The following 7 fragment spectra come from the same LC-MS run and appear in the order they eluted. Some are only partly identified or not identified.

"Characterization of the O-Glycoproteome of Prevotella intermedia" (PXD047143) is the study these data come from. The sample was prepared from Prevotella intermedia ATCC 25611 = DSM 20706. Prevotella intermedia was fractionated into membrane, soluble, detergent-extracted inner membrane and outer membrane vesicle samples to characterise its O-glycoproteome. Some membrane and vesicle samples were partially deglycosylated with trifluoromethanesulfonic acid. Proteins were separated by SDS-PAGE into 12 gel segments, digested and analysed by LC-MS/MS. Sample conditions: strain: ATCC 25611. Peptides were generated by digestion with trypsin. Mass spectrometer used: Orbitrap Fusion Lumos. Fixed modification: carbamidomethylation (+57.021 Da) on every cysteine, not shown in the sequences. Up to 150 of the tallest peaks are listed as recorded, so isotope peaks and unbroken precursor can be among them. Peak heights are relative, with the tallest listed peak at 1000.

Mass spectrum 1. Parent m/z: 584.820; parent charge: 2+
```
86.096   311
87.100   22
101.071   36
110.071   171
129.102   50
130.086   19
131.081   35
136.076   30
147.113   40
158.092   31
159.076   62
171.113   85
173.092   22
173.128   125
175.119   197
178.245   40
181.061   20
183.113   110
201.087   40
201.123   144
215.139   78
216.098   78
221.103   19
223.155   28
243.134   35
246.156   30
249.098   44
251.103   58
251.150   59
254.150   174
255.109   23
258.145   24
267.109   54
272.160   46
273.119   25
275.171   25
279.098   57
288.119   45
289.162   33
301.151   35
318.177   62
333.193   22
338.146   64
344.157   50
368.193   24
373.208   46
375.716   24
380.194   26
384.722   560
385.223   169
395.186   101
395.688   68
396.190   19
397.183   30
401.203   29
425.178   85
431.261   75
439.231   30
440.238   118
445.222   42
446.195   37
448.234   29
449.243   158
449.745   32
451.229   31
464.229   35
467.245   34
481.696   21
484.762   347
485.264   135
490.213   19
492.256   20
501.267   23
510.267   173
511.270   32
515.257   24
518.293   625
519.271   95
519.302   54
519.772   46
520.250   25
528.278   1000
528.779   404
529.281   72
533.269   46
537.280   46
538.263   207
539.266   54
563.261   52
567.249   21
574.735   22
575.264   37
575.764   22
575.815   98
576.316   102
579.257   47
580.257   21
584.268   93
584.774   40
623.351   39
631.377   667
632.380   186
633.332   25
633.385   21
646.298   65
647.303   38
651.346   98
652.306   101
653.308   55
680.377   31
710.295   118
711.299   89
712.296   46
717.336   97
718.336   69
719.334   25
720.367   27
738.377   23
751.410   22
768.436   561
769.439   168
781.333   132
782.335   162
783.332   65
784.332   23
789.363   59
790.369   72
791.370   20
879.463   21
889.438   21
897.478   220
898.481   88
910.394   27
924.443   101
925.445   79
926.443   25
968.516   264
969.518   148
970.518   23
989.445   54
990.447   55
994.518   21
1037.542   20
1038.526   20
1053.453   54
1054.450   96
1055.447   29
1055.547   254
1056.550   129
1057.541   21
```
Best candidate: ISAEHLSIE(me)R
P(correct): 90%
Other possibilities: -
Matched peaks: 86.096: Imm-L/I, 87.100: Imm-L/I iso1, 110.071: Imm-H, 131.081: int. SA-CO, 158.092: y1-NH3, 159.076: int. SA, 173.092: int. AE-CO, 173.128: a2, 175.119: y1, 183.113: b2-H2O, 201.087: int. AE, 201.123: b2, 223.155: int. HL-CO, 249.098: int. EH-H2O, 251.150: int. HL, 254.150: b3-H2O, 267.109: int. EH, 272.160: b3, 288.119: int. SAE, 301.151: y2-NH3, 318.177: y2, 338.146: int. AEH, 373.208: a4, 375.716: y6-H2O(2+), 380.194: int. EHL, 384.722: y6(2+), 385.223: y6(2+) iso1, 401.203: b4, 425.178: int. SAEH, 431.261: y3, 440.238: y7-H2O(2+), 449.243: y7(2+), 449.745: y7(2+) iso1, 451.229: int. AEHL, 484.762: y8(2+), 485.264: y8(2+) iso1, 501.267: y4-NH3, 510.267: a5, 511.270: a5 iso1, 518.293: y4, 519.271: y9-H2O(2+), 519.302: y4 iso1, 519.772: y9-H2O(2+) iso1, 520.250: b5-H2O, 528.278: y9(2+), 528.779: y9(2+) iso1, 529.281: y9(2+) iso2, 538.263: b5, 539.266: b5 iso1, 575.815: prec-H2O(2+), 576.316: prec-H2O(2+) iso1, 623.351: a6, 631.377: y5, 632.380: y5 iso1, 633.332: b6-H2O, 633.385: y5 iso2, 651.346: b6, 720.367: b7-H2O, 738.377: b7, 751.410: y6-NH3, 768.436: y6, 769.439: y6 iso1, 879.463: y7-H2O, 897.478: y7, 898.481: y7 iso1, 968.516: y8, 969.518: y8 iso1, 970.518: y8 iso2, 994.518: b9, 1037.542: y9-H2O, 1038.526: y9-NH3, 1055.547: y9, 1056.550: y9 iso1

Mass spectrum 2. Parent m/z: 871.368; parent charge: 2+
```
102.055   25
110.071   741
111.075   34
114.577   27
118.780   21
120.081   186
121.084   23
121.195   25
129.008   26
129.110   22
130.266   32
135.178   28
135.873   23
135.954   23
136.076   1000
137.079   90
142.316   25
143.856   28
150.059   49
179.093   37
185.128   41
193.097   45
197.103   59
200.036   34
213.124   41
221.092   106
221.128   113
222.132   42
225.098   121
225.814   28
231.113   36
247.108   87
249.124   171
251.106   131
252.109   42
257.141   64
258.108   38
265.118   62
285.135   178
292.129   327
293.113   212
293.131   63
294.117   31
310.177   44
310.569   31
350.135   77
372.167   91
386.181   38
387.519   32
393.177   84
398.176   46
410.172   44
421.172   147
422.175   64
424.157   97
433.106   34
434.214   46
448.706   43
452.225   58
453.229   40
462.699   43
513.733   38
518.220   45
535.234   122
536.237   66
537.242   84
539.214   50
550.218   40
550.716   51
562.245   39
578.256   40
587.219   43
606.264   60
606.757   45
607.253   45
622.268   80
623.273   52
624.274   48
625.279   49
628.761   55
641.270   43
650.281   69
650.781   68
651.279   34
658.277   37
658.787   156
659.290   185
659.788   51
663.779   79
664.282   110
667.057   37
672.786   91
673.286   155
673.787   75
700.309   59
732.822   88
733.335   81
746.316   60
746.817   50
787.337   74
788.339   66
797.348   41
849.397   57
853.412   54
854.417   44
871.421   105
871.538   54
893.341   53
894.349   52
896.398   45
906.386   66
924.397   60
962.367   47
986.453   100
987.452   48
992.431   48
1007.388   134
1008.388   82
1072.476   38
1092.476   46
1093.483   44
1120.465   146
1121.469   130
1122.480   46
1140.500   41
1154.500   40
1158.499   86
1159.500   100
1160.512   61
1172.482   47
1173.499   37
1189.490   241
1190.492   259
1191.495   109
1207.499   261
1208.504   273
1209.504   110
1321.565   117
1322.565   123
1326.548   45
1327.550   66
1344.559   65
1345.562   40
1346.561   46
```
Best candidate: AGYEYGDHNLSHFTM
P(correct): 99%
Other possibilities: -
Matched peaks: 102.055: Imm-E, 110.071: Imm-H, 111.075: Imm-H iso1, 120.081: Imm-F, 121.084: Imm-F iso1, 136.076: Imm-Y, 137.079: Imm-Y iso1, 150.059: y1, 193.097: int. GY-CO, 197.103: int. SH-CO, 221.092: int. GY, 221.128: int. FT-CO, 222.132: int. FT-CO iso1, 225.098: int. SH, 231.113: int. FT-H2O, 249.124: int. FT, 251.106: y2, 252.109: int. HN, 257.141: int. HF-CO, 265.118: int. YE-CO, 285.135: int. HF, 292.129: b3, 293.113: int. YE, 293.131: b3 iso1, 294.117: int. YE iso1, 350.135: int. GYE, 372.167: int. SHF, 386.181: int. HFT, 393.177: a4, 398.176: y3, 421.172: b4, 422.175: b4 iso1, 424.157: int. GDHN, 452.225: int. HNLS, 535.234: y4, 536.237: y4 iso1, 622.268: y5, 623.273: y5 iso1, 663.779: b12-H2O(2+), 664.282: b12-H2O(2+) iso1, 672.786: b12(2+), 746.316: b13(2+), 746.817: b13(2+) iso1, 849.397: y7, 893.341: b8, 894.349: b8 iso1, 986.453: y8, 987.452: y8 iso1, 1007.388: b9, 1008.388: b9 iso1, 1092.476: a10, 1093.483: a10 iso1, 1120.465: b10, 1121.469: b10 iso1, 1122.480: b10 iso2, 1140.500: y10-H2O, 1158.499: y10, 1159.500: y10 iso1, 1160.512: y10 iso2, 1189.490: b11-H2O, 1190.492: b11-H2O iso1, 1191.495: b11-H2O iso2, 1207.499: b11, 1208.504: b11 iso1, 1209.504: b11 iso2, 1321.565: y11, 1322.565: y11 iso1, 1326.548: b12-H2O, 1327.550: b12-NH3, 1344.559: b12, 1345.562: b12 iso1, 1346.561: b12 iso2

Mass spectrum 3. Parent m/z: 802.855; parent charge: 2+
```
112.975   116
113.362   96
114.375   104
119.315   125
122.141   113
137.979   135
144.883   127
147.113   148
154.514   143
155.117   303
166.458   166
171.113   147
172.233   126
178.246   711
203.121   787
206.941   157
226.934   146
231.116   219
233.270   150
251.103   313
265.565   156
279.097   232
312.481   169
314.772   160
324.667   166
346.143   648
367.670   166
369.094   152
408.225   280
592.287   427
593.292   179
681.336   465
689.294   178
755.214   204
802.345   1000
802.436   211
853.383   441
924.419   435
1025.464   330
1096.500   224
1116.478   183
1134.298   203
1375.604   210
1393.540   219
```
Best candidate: VMDYATAGDAW(ox)NFK
P(correct): 75%
Other possibilities: -
Matched peaks: 147.113: y1, 203.121: a2, 231.116: b2, 346.143: b3, 408.225: y3, 592.287: y4-H2O, 593.292: y4-H2O iso1, 681.336: y5, 853.383: y7, 924.419: y8, 1025.464: y9, 1096.500: y10

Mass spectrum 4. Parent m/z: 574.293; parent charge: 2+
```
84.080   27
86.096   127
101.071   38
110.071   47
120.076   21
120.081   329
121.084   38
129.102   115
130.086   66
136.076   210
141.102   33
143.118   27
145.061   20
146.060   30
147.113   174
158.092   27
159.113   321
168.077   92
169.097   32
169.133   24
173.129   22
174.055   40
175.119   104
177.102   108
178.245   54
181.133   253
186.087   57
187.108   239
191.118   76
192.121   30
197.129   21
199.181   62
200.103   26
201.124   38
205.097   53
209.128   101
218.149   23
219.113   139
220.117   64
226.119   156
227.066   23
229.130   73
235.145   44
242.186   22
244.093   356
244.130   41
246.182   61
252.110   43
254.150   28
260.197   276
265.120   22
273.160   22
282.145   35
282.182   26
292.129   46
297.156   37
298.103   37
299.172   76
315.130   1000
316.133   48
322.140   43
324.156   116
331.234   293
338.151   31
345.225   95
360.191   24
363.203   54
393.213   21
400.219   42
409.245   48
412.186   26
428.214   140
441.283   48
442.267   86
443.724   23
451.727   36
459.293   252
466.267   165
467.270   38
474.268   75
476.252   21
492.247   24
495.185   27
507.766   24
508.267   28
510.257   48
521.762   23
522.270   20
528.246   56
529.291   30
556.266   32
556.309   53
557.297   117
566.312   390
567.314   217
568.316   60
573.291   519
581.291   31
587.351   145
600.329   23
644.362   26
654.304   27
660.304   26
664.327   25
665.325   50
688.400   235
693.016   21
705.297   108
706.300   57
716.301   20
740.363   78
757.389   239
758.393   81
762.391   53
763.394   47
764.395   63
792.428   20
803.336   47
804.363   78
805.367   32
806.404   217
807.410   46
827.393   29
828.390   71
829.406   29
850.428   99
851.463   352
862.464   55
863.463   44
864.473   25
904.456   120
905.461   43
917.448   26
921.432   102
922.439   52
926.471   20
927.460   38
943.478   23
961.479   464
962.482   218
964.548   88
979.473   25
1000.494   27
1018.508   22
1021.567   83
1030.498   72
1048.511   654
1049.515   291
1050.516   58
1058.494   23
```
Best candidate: VSGFW(kyn)TGYVK
P(correct): 90%
Other possibilities: -
Matched peaks: 84.080: Imm-K-NH3, 120.081: Imm-F, 121.084: Imm-F iso1, 129.102: y1-H2O, 130.086: y1-NH3, 136.076: Imm-Y, 147.113: y1, 159.113: a2, 169.097: b2-H2O, 187.108: b2, 226.119: b3-H2O, 244.130: b3, 246.182: y2, 292.129: int. SGF, 322.140: int. TGY, 409.245: y3, 443.724: y7-H2O(2+), 466.267: y4, 467.270: y4 iso1, 740.363: y6-NH3, 757.389: y6, 758.393: y6 iso1, 904.456: y7, 905.461: y7 iso1, 961.479: y8, 962.482: y8 iso1, 1030.498: y9-H2O, 1048.511: y9, 1049.515: y9 iso1, 1050.516: y9 iso2

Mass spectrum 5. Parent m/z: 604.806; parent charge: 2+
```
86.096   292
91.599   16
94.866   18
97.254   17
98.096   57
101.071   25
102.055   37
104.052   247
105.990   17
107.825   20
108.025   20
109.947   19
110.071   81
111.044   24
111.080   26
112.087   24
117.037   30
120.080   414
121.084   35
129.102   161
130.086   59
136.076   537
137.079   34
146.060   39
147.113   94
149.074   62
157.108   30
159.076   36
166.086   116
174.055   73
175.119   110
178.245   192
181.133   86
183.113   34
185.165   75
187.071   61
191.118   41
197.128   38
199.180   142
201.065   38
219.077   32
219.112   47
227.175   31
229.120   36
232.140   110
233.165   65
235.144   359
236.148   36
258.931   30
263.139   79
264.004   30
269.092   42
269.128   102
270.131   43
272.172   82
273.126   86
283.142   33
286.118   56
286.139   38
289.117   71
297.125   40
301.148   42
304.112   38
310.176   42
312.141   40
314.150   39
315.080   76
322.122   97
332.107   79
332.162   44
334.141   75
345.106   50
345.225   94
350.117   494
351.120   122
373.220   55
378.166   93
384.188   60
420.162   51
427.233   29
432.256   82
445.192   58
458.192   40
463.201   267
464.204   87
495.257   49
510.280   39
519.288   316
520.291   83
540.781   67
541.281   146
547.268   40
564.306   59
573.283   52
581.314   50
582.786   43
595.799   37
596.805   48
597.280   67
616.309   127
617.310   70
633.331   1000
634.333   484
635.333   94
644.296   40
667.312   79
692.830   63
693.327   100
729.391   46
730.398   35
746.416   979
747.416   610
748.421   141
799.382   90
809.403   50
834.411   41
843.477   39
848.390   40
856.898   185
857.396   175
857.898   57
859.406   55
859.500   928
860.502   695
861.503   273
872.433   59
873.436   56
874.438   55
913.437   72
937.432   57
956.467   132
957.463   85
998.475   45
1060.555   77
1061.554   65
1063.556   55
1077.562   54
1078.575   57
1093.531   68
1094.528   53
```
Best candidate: MW(diox)LINSSIGR
P(correct): 85%
Other possibilities: -
Matched peaks: 86.096: Imm-L/I, 104.052: Imm-M, 112.087: Imm-R-NH3, 157.108: y1-H2O, 175.119: y1, 199.180: int. LI-CO, 227.175: int. LI, 232.140: y2, 289.117: int. NSS, 322.122: a2, 332.107: b2-H2O, 332.162: int. W(diox)L, 345.225: y3, 350.117: b2, 351.120: b2 iso1, 432.256: y4, 445.192: b3-H2O, 463.201: b3, 464.204: b3 iso1, 519.288: y5, 520.291: y5 iso1, 595.799: prec-H2O(2+), 616.309: y6-NH3, 617.310: y6-NH3 iso1, 633.331: y6, 634.333: y6 iso1, 635.333: y6 iso2, 729.391: y7-NH3, 730.398: y7-NH3 iso1, 746.416: y7, 747.416: y7 iso1, 748.421: y7 iso2, 859.500: y8, 860.502: y8 iso1, 861.503: y8 iso2, 1077.562: y9

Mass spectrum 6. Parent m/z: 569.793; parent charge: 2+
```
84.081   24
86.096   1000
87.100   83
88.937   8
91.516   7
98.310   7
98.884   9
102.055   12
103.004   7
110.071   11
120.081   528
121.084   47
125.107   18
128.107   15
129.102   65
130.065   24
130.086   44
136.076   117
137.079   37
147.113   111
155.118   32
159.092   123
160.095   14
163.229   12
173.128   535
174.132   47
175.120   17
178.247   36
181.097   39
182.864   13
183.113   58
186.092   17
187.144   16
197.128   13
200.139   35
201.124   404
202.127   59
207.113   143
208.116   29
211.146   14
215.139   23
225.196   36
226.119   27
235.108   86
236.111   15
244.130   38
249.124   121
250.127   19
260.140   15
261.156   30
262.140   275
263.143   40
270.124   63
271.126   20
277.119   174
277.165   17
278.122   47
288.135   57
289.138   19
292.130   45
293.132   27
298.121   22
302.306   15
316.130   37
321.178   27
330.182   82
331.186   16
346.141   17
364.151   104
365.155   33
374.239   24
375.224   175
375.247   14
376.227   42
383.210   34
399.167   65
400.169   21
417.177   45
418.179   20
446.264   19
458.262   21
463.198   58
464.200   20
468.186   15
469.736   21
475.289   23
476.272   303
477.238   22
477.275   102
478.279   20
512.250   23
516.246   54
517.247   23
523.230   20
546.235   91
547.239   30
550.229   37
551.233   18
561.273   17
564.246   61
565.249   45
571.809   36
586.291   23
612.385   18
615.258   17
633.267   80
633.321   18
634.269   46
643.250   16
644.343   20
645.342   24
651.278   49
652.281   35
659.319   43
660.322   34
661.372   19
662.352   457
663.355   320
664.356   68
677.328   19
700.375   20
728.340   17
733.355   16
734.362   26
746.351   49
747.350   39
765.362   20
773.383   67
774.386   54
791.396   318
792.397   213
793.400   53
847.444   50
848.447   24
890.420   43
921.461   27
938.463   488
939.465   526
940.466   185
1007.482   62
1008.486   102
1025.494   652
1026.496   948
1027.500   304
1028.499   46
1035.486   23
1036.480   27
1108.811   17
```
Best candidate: ISFEWTIN(deam)K
P(correct): 99%
Other possibilities: -
Matched peaks: 84.081: Imm-K-NH3, 86.096: Imm-L/I, 87.100: Imm-L/I iso1, 102.055: Imm-E, 120.081: Imm-F, 121.084: Imm-F iso1, 129.102: y1-H2O, 130.086: y1-NH3, 147.113: y1, 159.092: Imm-W, 160.095: Imm-W iso1, 173.128: a2, 174.132: a2 iso1, 183.113: b2-H2O, 187.144: int. TI-CO, 197.128: int. TI-H2O, 201.124: b2, 202.127: b2 iso1, 207.113: int. SF-CO, 208.116: int. SF-CO iso1, 215.139: int. TI, 235.108: int. SF, 236.111: int. SF iso1, 244.130: y2-H2O, 249.124: int. FE-CO, 250.127: int. FE-CO iso1, 260.140: int. WT-CO, 262.140: y2, 263.143: y2 iso1, 270.124: int. WT-H2O, 271.126: int. WT-H2O iso1, 277.119: int. FE, 278.122: int. FE iso1, 288.135: int. WT, 289.138: int. WT iso1, 298.121: int. EW-H2O, 316.130: int. EW, 330.182: b3-H2O, 331.186: b3-H2O iso1, 346.141: int. SFE-H2O, 364.151: int. SFE, 365.155: int. SFE iso1, 375.224: y3, 376.227: y3 iso1, 399.167: int. EWT-H2O, 400.169: int. EWT-H2O iso1, 417.177: int. EWT, 418.179: int. EWT iso1, 458.262: y4-H2O, 463.198: int. FEW, 464.200: int. FEW iso1, 469.736: y7(2+), 476.272: y4, 477.238: b4, 477.275: y4 iso1, 478.279: y4 iso2, 516.246: int. WTIN(deam), 517.247: int. WTIN(deam) iso1, 550.229: int. SFEW, 551.233: int. SFEW iso1, 564.246: int. FEWT, 565.249: int. FEWT iso1, 644.343: y5-H2O, 662.352: y5, 663.355: y5 iso1, 664.356: y5 iso2, 746.351: b6-H2O, 747.350: b6-H2O iso1, 773.383: y6-H2O, 774.386: y6-H2O iso1, 791.396: y6, 792.397: y6 iso1, 793.400: y6 iso2, 938.463: y7, 939.465: y7 iso1, 940.466: y7 iso2, 1007.482: y8-H2O, 1025.494: y8

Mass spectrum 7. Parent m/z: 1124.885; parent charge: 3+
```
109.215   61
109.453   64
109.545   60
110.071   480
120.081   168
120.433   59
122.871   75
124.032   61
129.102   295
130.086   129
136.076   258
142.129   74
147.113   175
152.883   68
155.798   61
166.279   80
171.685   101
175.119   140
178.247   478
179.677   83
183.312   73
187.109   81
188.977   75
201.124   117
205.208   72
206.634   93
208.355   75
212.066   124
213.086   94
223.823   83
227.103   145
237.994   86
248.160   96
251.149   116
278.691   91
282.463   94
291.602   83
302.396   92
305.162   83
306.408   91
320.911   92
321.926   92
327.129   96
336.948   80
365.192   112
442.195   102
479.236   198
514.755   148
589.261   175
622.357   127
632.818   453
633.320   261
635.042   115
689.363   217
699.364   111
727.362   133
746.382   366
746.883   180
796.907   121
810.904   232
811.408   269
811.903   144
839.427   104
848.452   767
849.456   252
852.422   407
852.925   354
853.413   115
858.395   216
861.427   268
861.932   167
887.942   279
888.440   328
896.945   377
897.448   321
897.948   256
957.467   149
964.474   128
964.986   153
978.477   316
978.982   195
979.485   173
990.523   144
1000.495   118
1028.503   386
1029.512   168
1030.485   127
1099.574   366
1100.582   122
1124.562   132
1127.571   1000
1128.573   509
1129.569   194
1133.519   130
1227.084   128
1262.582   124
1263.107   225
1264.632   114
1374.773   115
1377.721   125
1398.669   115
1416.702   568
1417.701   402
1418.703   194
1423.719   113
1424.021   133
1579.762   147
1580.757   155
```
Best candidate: RQPDMVMVAVHLNETAYPDDVAAPESQFIK isolated at M+1
P(correct): 98%
Other possibilities: -
Matched peaks: 110.071: Imm-H, 120.081: Imm-F, 129.102: y1-H2O, 130.086: y1-NH3, 136.076: Imm-Y, 147.113: y1, 213.086: int. PD, 227.103: int. PE, 251.149: int. HL, 365.192: b3-NH3, 442.195: int. PESQ, 479.236: b8(2+), 514.755: b9(2+), 589.261: int. PESQF, 622.357: y5, 632.818: b11(2+), 633.320: b11(2+) iso1, 689.363: b12(2+), 699.364: a6, 727.362: b6, 746.382: b13(2+), 746.883: b13(2+) iso1, 810.904: b14(2+), 811.408: b14(2+) iso1, 811.903: b14(2+) iso2, 848.452: y7, 849.456: y7 iso1, 852.422: b15-H2O(2+), 852.925: b15-H2O(2+) iso1, 858.395: b7, 861.427: b15(2+), 861.932: b15(2+) iso1, 887.942: b16-H2O(2+), 888.440: b16-H2O(2+) iso1, 896.945: b16(2+), 897.448: b16(2+) iso1, 897.948: b16(2+) iso2, 957.467: b8, 978.477: b17(2+), 978.982: b17(2+) iso1, 979.485: b17(2+) iso2, 990.523: y9, 1028.503: b9, 1029.512: b9 iso1, 1099.574: a10, 1100.582: a10 iso1, 1127.571: b10, 1128.573: b10 iso1, 1129.569: b10 iso2, 1133.519: b20-NH3(2+), 1227.084: b22(2+), 1264.632: b11, 1377.721: b12, 1416.702: y13, 1417.701: y13 iso1, 1418.703: y13 iso2, 1579.762: y14, 1580.757: y14 iso1